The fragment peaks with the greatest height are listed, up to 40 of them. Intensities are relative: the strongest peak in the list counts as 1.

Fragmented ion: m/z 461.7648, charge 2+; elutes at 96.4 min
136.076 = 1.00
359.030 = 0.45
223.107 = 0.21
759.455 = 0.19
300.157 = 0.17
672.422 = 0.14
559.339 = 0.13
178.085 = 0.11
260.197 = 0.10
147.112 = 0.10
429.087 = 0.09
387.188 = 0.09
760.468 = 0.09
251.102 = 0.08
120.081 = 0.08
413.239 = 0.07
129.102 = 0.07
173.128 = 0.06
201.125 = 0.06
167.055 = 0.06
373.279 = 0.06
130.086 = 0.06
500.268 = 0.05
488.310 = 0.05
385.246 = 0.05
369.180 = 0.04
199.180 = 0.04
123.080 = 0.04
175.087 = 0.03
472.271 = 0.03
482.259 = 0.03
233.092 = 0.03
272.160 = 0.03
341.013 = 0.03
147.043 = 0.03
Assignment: YSLADLLK
Confidence in the match: very high, 99%
Mods: none
Elemental formula: C43H71N9O13
Calculated monoisotopic mass: 921.5171 Da
Precursor mass error: -2.3 ppm
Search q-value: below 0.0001
Source protein: Hedgehog acyltransferase-like (Hhatl, D4A9P9)
Residues the ladder does not order: none
Explained peaks: {"y_1-18": 129.102, "y_1-17": 130.086, "imm. Y": 136.076, "y_1": 147.112, "int SL-28": 173.128, "int SL": 201.125, "a_2": 223.107, "b_2-18": 233.092, "b_2": 251.102, "y_2": 260.197, "int SLA": 272.160, "y_3": 373.279, "int SLAD": 387.188, "int LADL": 413.239, "y_4": 488.310, "y_5": 559.339, "y_6": 672.422, "y_7": 759.455}

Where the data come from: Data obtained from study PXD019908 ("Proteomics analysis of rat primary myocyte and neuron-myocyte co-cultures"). Species sampled: Rattus norvegicus. Proteins were cut into peptides with trypsin. Mass spectrometer used: Q Exactive.